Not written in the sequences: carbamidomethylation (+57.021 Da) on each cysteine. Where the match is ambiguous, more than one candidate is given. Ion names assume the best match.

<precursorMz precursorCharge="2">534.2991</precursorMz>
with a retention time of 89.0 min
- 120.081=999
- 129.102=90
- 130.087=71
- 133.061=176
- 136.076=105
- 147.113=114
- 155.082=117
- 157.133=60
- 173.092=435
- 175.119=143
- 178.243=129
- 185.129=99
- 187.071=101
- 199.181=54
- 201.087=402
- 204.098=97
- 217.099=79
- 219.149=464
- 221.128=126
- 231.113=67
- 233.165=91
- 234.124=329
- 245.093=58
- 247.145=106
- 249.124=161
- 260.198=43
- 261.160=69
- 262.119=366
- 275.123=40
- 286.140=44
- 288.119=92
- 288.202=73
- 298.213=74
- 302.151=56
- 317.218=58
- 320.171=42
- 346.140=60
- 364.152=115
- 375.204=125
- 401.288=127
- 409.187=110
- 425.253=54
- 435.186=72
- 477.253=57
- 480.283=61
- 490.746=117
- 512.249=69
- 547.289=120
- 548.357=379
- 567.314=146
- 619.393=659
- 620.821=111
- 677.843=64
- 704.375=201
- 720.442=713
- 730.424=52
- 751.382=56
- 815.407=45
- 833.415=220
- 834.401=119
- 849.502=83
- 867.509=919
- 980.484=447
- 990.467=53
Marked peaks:
immonium F: 120.081
y7: 867.509
y6: 720.442
y5: 619.393
a2: 173.092
b2: 201.087
y4: 548.357
int FT: 249.124
y1: 175.119
y3: 401.288
int FT-28: 221.128
int FL-28: 233.165
y7-18: 849.502
y2: 288.202
int FL: 261.160
int FT-18: 231.113
y7-18^2: 425.253
Sequence: AEFTAFLLR
Probability: 99%
Modifications: none
Monoisotopic mass: 1066.5811 Da
Precursor mass error: +2.4 ppm
Neutral mass: 1066.584 Da
Probable co-eluting peptide: VFNFLFEHSYGLK, 3+, precursor 534.28. Ions: y1 147.113, b2 247.145, y2 260.198, y3 317.218, y4 480.283, y5 567.314, y6 704.375, y7 833.415, y8 980.484

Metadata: The sample originates from Moorella thermoacetica ATCC 39073. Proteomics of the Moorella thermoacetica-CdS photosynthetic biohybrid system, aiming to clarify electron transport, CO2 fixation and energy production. Sample conditions: strain: ATCC 39073. Digestion of the proteins employed trypsin. Instrument = Orbitrap Fusion Lumos; fragmentation = HCD.